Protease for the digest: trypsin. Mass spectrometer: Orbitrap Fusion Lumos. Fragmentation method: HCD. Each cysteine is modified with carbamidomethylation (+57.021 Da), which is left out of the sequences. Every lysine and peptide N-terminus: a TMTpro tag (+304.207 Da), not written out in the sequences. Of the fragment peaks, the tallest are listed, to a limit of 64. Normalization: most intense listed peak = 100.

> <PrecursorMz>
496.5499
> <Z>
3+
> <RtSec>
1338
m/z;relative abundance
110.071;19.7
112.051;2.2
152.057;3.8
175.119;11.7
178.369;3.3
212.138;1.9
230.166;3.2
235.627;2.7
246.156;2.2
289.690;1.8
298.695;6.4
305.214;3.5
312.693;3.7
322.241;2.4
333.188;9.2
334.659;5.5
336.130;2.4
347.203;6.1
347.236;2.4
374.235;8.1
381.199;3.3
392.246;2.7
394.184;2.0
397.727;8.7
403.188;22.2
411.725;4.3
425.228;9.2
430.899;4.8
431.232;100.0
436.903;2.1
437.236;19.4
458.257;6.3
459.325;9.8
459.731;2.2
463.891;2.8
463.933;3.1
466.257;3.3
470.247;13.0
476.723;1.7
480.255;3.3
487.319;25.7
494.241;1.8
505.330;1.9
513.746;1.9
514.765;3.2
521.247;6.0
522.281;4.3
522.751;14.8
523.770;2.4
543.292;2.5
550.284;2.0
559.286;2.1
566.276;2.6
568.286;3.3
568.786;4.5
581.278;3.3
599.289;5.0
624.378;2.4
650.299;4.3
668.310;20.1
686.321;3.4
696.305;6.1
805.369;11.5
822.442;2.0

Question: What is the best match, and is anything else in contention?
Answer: S(ph)IHS(ph)EHSAR
Probability: 99%

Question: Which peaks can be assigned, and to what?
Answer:
175.119: y1
246.156: y2
333.188: y3
470.247: y4
235.627: y4++
599.289: y5
581.278: y5-H2O
668.310: y6-H3PO4
334.659: y6-H3PO4++
805.369: y7-H3PO4
403.188: y7-H3PO4++
459.731: y8-H3PO4++
487.319: b2-H3PO4
624.378: b3-H3PO4
312.693: b3-H3PO4++
463.891: prec-H3PO4+++
110.071: immonium H
305.214: whole tag

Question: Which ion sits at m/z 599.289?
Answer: The identity of the m/z 599.289 peak is y5: the last 5 residues (EHSAR), charge 1+.

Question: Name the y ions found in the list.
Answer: y1, y2, y3, y4 and y5.

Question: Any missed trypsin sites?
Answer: Missed sites: 0.

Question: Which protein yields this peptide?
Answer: Protein transport protein Sec16A (Sec16a, E9QAT4), residues 1362 to 1370.